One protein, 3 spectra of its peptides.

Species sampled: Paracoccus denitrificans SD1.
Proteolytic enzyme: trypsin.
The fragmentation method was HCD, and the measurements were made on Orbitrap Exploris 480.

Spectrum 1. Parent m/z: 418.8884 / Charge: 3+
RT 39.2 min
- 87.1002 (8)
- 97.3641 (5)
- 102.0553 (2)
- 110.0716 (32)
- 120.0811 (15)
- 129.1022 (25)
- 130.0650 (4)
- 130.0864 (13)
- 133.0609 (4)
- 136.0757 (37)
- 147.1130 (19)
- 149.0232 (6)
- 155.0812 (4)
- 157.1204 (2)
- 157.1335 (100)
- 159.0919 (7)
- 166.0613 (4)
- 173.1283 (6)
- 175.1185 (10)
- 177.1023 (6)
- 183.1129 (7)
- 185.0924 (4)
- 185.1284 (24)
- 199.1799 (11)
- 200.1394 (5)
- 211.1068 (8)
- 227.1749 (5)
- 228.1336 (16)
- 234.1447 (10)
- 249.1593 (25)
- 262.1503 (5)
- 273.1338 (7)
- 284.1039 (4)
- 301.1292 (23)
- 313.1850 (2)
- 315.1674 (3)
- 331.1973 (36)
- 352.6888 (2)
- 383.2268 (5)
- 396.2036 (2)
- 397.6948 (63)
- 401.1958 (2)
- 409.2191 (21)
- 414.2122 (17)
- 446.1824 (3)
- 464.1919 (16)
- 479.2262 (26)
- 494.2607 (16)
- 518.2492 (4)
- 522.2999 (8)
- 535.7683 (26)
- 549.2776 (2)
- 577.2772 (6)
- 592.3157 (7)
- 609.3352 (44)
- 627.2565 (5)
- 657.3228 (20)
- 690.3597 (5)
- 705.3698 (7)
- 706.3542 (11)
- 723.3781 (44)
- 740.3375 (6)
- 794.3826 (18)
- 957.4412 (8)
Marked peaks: 147.1130 y1+, 234.1447 y2+, 331.1973 y3+, 494.2607 y4+, 657.3228 y5+, 794.3826 y6+, 397.6948 y6++, 957.4412 y7+, 479.2262 y7++, 535.7683 y8++, 592.3157 y9++, 185.1284 b2+, 129.1022 y1-H2O+, 130.0864 y1-NH3+, 313.1850 y3-H2O+, 157.1335 a2+, 185.0924 PS internal, 199.1799 LL-CO internal, 227.1749 LL internal, 273.1338 YH-CO internal, 301.1292 YH internal, 414.2122 LYH internal, 464.1919 YHY internal, 577.2772 LYHY internal, 627.2565 YHYY internal, 110.0716 imm(H), 136.0757 imm(Y)
Ranking:
  ALLYHYYPSK	99%

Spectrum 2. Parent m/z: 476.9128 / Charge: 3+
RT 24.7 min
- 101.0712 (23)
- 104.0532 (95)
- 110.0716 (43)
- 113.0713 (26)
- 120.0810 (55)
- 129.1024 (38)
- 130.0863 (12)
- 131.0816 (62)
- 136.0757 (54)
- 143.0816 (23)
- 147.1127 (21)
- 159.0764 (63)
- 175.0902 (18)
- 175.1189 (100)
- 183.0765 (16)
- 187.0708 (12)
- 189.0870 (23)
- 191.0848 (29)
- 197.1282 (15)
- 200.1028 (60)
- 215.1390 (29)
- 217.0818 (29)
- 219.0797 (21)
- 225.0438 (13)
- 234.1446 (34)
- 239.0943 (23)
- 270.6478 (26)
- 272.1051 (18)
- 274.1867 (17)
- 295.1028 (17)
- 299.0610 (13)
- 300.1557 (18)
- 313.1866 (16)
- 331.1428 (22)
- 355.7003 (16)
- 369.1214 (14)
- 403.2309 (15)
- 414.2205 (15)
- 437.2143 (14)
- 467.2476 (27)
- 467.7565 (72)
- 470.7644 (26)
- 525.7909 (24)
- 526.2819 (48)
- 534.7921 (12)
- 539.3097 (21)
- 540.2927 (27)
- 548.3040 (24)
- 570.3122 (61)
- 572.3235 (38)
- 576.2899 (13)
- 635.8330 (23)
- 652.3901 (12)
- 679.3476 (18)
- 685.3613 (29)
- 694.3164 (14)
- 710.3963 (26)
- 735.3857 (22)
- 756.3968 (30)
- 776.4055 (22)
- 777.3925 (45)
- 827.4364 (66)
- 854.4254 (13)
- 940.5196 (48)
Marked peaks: 147.1127 y1+, 234.1446 y2+, 548.3040 y5+, 685.3613 y6+, 756.3968 y7+, 827.4364 y8+, 414.2205 y8++, 940.5196 y9+, 470.7644 y9++, 534.7921 y10++, 570.3122 y11++, 635.8330 y12++, 679.3476 y13++, 159.0764 b2+, 129.1024 y1-H2O+, 130.0863 y1-NH3+, 525.7909 y10-H2O++, 526.2819 y10-NH3++, 272.1051 b3-H2O+, 131.0816 a2+, 143.0816 AA internal, 191.0848 SM-CO internal, 200.1028 AQ internal, 219.0797 SM internal, 313.1866 AQI internal, 331.1428 MAQ internal, 101.0712 imm(Q), 104.0532 imm(M), 110.0716 imm(H)
Ranking:
  ASMAQIAAHSQVSK	99%

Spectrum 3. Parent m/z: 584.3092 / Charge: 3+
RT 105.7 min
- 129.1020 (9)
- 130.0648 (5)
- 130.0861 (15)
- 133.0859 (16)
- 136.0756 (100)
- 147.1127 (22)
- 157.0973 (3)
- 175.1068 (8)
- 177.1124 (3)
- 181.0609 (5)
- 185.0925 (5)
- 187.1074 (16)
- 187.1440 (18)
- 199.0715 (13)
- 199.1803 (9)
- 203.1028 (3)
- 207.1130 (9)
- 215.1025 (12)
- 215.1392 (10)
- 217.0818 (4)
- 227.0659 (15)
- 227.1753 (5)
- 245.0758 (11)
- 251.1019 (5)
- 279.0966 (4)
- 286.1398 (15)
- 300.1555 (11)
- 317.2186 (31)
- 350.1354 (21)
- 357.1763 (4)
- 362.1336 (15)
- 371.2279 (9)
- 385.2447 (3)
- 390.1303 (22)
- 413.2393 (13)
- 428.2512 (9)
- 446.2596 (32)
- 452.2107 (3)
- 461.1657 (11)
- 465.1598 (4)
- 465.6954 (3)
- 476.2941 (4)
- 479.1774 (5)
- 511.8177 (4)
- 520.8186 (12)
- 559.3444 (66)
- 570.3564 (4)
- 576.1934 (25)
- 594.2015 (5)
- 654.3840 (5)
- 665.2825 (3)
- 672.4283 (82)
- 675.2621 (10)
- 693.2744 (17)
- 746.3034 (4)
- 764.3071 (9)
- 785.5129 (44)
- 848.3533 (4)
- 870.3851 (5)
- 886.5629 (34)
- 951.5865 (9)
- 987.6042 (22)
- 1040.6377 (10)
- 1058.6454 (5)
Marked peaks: 147.1127 y1+, 317.2186 y3+, 446.2596 y4+, 559.3444 y5+, 672.4283 y6+, 785.5129 y7+, 886.5629 y8+, 987.6042 y9+, 1058.6454 y10+, 245.0758 b2+, 479.1774 b4+, 594.2015 b5+, 693.2744 b6+, 764.3071 b7+, 129.1020 y1-H2O+, 130.0861 y1-NH3+, 428.2512 y4-H2O+, 1040.6377 y10-H2O+, 520.8186 y10-H2O++, 570.3564 y11-H2O++, 227.0659 b2-H2O+, 390.1303 b3-H2O+, 461.1657 b4-H2O+, 576.1934 b5-H2O+, 675.2621 b6-H2O+, 746.3034 b7-H2O+, 217.0818 a2+, 175.1068 TT-CO internal, 185.0925 TT-H2O internal, 187.1074 DV-CO internal, 187.1440 TL-CO internal, 199.1803 LI-CO internal, 203.1028 TT internal, 215.1025 DV internal, 215.1392 TL internal, 227.1753 LI internal, 251.1019 DY-CO internal, 279.0966 DY internal, 286.1398 ADV internal, 300.1555 LEG internal, 350.1354 DYA internal, 357.1763 ADVA internal, 413.2393 ILEG internal, 465.1598 DYAD internal, 136.0756 imm(Y)
Ranking:
  EDYADVATTLILEGIK	99%

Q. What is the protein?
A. Transcriptional regulator, TetR family (Pden_4802, A1BBG9).

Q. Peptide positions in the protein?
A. ASMAQIAAHSQVSK (32-45), ALLYHYYPSK (46-55), EDYADVATTLILEGIK (181-196).

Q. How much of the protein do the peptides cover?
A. The coverage comes to 40 of 199 residues, or 20%.